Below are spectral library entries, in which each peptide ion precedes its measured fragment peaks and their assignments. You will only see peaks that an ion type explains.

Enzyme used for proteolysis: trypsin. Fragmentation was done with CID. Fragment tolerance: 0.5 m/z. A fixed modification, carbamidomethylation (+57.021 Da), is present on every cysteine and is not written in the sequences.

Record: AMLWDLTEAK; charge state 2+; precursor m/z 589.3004
203.10 = 47 b2
218.29 = 45 y2
316.17 = 42 b3
347.42 = 56 y3
474.46 = 74 a4
502.12 = 118 b4
561.53 = 130 y5
580.29 = 222 precursor-H2O²⁺
676.41 = 370 y6
862.57 = 1000 y7
958.69 = 89 y8-NH3
975.65 = 614 y8
Certainty: confident

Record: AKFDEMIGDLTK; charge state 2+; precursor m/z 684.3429
347.35 = 72 b3
361.46 = 95 y3
516.41 = 289 y5-NH3
533.37 = 273 y5
573.27 = 103 b5-H2O
591.43 = 184 b5
592.39 = 66 b5 M+1
646.49 = 260 y6
648.94 = 178 y11²⁺
777.54 = 224 y7
835.31 = 185 b7
892.42 = 123 b8
1007.56 = 422 b9
1021.51 = 483 y9
1022.54 = 78 y9 M+1
1102.61 = 59 b10-H2O
1120.47 = 89 b10
1168.49 = 1000 y10
1169.56 = 164 y10 M+1
1193.67 = 73 a11
Certainty: probable